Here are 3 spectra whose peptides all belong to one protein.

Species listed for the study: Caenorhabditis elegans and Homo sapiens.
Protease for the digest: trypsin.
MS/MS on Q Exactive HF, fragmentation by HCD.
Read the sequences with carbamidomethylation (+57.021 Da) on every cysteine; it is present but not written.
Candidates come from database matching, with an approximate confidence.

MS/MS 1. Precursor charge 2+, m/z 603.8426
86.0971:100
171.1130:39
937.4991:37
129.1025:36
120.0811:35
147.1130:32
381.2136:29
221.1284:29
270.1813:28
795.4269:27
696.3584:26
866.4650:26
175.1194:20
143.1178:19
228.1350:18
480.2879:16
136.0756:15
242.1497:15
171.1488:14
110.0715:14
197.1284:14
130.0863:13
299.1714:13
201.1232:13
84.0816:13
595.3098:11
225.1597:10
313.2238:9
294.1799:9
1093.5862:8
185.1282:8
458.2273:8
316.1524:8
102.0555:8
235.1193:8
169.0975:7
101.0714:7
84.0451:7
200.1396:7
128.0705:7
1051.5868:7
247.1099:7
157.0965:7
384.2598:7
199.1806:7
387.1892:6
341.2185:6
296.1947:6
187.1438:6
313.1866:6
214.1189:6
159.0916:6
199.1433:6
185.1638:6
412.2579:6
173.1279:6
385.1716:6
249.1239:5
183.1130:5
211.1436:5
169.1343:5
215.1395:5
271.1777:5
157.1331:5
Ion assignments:
84.0816 imm. K-NH3
86.0971 imm. L/I
120.0811 imm. F
129.1025 y1-H2O
130.0863 y1-NH3
143.1178 a2
147.1130 y1
157.0965 internal GV
171.1130 b2
173.1279 internal VT-CO
183.1130 internal VT-H2O
201.1232 internal VT
228.1350 internal GVA
242.1497 internal VAA
270.1813 b3
294.1799 y2
299.1714 internal GVAA
313.2238 a4
316.1524 internal VTD
341.2185 b4
381.2136 y3
384.2598 a5
387.1892 internal AVTD
412.2579 b5
595.3098 y5
696.3584 y6
795.4269 y7
866.4650 y8
937.4991 y9
1093.5862 y11
Top candidate: LGVAAVTDVSFK
How sure: 99%

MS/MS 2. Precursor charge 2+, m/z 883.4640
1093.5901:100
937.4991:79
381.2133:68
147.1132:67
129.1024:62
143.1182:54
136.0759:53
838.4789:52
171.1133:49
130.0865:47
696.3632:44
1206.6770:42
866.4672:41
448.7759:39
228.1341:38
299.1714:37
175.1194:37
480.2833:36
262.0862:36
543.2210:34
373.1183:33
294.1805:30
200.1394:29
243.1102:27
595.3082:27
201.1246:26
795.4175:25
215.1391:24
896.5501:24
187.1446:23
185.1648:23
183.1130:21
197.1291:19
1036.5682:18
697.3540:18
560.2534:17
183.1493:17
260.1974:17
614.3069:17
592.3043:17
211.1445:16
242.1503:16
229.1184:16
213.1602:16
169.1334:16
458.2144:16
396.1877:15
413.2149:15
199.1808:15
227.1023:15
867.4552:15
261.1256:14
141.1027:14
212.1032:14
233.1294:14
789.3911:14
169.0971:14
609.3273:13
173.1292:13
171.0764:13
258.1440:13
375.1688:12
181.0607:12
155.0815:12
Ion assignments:
129.1024 y1-H2O
130.0865 y1-NH3
143.1182 a2
147.1132 y1
171.1133 b2
173.1292 internal VT-CO
183.1130 internal VT-H2O
201.1246 internal VT
228.1341 internal GVA
242.1503 internal LQ
243.1102 internal QN
261.1256 internal M[Oxidation]L
262.0862 internal NM[Oxidation]
294.1805 y2
299.1714 b3
375.1688 internal NM[Oxidation]L
381.2133 y3
396.1877 b4-NH3
413.2149 b4
480.2833 y4
543.2210 b5-NH3
560.2534 b5
595.3082 y5
696.3632 y6
795.4175 y7
866.4672 y8
937.4991 y9
1036.5682 y10
1093.5901 y11
1206.6770 y12
Top candidate: GLQNM[Oxidation]LGVAAVTDVSFK
How sure: 99%

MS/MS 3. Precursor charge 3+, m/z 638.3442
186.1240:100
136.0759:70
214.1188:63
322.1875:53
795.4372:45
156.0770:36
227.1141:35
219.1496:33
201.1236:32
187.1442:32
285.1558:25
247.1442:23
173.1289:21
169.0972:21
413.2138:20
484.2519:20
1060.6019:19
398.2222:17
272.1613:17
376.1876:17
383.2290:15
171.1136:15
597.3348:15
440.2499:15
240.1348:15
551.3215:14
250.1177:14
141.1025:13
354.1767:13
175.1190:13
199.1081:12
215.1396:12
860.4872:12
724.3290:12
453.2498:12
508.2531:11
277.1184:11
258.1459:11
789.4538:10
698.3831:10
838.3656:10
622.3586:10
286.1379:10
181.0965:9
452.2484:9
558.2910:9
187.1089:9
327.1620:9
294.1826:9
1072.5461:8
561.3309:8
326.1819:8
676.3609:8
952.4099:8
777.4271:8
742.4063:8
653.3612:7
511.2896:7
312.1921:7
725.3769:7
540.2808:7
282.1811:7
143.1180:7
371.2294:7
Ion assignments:
136.0759 imm. Y
143.1180 internal VA-CO
156.0770 y1
169.0972 internal SV-H2O
171.1136 internal VA
173.1289 internal SL-CO
181.0965 internal PT-H2O
186.1240 a2
187.1089 internal SV
187.1442 internal TL-CO
199.1081 internal PT
201.1236 internal SL
214.1188 b2
215.1396 internal TL
227.1141 y2
240.1348 internal VAS-H2O
258.1459 internal VAS
272.1613 internal SLA
285.1558 b3
294.1826 internal PTL-H2O
312.1921 internal PTL
326.1819 y3
354.1767 b4-H2O
371.2294 internal VSLA
383.2290 internal PTLA
398.2222 y8 2+
413.2138 y4
453.2498 b5-H2O
484.2519 y5
540.2808 b6-H2O
558.2910 b6
597.3348 y6
653.3612 b7-H2O
698.3831 y7
725.3769 b8-NH3
742.4063 b8
777.4271 y8-H2O
795.4372 y8
1072.5461 y10
Top candidate: NVASVSLAVNYPTLASVAH
How sure: 99%

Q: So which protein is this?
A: Large ribosomal subunit protein uL10 (rplp-0, Q93572, Caenorhabditis elegans).

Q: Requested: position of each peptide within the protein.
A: NVASVSLAVNYPTLASVAH (221-239), GLQNMLGVAAVTDVSFK (244-260), LGVAAVTDVSFK (249-260).

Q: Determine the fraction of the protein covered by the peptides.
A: The peptides cover 36 of the 312 residues, i.e. 12%.